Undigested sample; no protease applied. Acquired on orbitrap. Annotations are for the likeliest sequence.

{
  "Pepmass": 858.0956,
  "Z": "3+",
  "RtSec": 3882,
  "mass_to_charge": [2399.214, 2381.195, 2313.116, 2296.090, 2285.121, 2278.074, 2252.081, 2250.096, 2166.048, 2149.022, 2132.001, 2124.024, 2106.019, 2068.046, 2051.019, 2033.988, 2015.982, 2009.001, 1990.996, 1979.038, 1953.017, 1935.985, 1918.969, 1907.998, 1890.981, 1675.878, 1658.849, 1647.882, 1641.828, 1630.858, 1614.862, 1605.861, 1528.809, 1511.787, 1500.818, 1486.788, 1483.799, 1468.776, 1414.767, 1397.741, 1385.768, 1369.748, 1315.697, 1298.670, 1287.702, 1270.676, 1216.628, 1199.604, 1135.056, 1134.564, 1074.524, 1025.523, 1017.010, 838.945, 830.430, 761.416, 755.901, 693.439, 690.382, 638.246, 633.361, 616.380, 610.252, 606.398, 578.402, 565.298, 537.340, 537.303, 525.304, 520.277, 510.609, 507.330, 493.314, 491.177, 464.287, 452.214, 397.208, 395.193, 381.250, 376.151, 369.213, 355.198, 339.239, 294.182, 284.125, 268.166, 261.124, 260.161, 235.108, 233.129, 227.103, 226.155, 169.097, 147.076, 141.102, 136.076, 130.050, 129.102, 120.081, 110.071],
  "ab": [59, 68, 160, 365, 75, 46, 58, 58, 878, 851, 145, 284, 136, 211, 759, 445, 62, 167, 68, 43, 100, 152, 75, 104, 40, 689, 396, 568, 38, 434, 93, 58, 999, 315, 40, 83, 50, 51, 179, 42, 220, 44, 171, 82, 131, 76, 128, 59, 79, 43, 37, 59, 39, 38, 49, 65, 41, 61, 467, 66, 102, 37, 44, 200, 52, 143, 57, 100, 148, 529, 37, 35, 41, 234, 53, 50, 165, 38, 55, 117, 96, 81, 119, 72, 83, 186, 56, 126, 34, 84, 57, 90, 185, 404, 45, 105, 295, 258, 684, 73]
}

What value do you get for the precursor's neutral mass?
Mass (neutral) 2571.265 Da, computed as (m/z − 1.00728) × 3.

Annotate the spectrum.
y1 +Q = 147.08 | y2 +I = 260.16 | y19²⁺ = 1135.06 | b4 = 616.38 | b10 = 1216.63 | b11 +V = 1315.70 | b12 +V = 1414.77 | b13 +N = 1528.81 | b14 +F = 1675.88 | b16 +PY = 1935.99 | b17 +D = 2051.02 | b18 +D = 2166.05 | b19 +F = 2313.12 | y1-NH3 = 130.05 | y19-NH3 = 2252.08 | b10-NH3 = 1199.60 | b11-NH3 = 1298.67 | b12-NH3 = 1397.74 | b13-NH3 = 1511.79 | b13-H2O²⁺ = 755.90 | b14-NH3 = 1658.85 | b16-NH3 = 1918.97 | b17-NH3 = 2033.99 | b17-H2O²⁺ = 1017.01 | b18-NH3 = 2149.02 | b18-H2O²⁺ = 1074.52 | b19-NH3 = 2296.09 | a11 = 1287.70 | a13 = 1500.82 | a14 = 1647.88 | a16 = 1908.00 | a19 = 2285.12 | internal-PY-CO = 233.13 | internal-PY = 261.12 | internal-PYD = 376.15 | internal-PYDD = 491.18 | internal-PYDDF = 638.25 | immonium F = 120.08 | immonium Y = 136.08

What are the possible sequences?
FRRRDTAQQGVVNFPYDDFIQ
Reliability: very strong, 99%